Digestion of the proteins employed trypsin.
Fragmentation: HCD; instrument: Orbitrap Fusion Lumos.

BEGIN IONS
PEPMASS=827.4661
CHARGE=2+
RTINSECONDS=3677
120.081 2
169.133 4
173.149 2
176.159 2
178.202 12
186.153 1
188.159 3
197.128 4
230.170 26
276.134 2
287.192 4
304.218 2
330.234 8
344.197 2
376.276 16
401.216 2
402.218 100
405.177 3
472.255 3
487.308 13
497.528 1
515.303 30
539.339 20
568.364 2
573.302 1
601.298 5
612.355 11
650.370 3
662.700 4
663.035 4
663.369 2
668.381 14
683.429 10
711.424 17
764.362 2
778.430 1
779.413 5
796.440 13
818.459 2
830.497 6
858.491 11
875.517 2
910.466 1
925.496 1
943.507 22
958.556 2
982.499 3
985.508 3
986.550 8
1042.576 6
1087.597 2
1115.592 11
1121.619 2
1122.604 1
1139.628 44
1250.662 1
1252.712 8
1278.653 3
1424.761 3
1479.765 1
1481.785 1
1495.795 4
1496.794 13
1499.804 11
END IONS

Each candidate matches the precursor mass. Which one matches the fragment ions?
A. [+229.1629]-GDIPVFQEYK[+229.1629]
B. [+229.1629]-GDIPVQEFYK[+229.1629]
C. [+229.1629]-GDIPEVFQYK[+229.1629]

Answer: A, [+229.1629]-GDIPVFQEYK[+229.1629]. Tally of matched b and y ions: 18 for A, 14 for B and 11 for C.

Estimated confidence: firm
Matched peaks: F immonium at 120.08, internal PV-CO at 169.13, internal PV at 197.13, cleaved tag at 230.17, internal FQ at 276.13, b1 at 287.19, internal PVF at 344.20, y1 at 376.28, b2 at 402.22, internal FQE at 405.18, y5^2+ at 472.26, a3 at 487.31, b3 at 515.30, y2 at 539.34, internal PVFQE at 601.30, b4 at 612.36, y3-H2O at 650.37, y3 at 668.38, a5 at 683.43, b5 at 711.42, internal PVFQEY at 764.36, y4-H2O at 778.43, y4-NH3 at 779.41, y4 at 796.44, precursor-H2O^2+ at 818.46, a6 at 830.50, b6 at 858.49, y5-H2O at 925.50, y5 at 943.51, a7 at 958.56, b7 at 986.55, y6 at 1042.58, a8 at 1087.60, b8 at 1115.59, y7-H2O at 1121.62, y7-NH3 at 1122.60, y7 at 1139.63, a9 at 1250.66, y8 at 1252.71, b9 at 1278.65